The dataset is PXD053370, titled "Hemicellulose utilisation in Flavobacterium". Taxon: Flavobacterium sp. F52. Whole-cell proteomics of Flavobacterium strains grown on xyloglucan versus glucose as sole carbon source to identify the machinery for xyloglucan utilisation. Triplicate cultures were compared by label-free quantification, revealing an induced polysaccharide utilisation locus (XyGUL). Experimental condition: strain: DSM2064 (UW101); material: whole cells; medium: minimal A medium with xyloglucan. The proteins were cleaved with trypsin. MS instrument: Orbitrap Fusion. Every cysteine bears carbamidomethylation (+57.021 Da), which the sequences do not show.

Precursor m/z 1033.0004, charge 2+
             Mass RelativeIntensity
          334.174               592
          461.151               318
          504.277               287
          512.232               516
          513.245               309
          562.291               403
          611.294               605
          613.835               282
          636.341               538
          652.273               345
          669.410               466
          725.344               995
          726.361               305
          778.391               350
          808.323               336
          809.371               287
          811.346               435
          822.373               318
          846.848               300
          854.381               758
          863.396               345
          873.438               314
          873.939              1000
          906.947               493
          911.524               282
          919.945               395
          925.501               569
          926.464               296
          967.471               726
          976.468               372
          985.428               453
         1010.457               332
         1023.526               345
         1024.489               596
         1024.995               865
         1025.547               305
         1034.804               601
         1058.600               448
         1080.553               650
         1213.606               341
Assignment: IGYIDMEYILENVSDYK [good]
Modified residues: none
Bonds covered: 10 of 16
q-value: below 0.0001
Observed mass: 2063.986 Da
Stretches of unproven order: G2-Y3, I4-D5, M6-E7, S14-K17
Fragment annotation: 334.17 b3 | 512.23 y4 | 562.29 b5 | 611.29 y5 | 725.34 y6 | 822.37 b7 | 854.38 y7 | 967.47 y8 | 976.47 y16^2 | 985.43 b8 | 1024.49 precursor-17^2 | 1025.00 precursor-17^2 iso1 | 1080.55 y9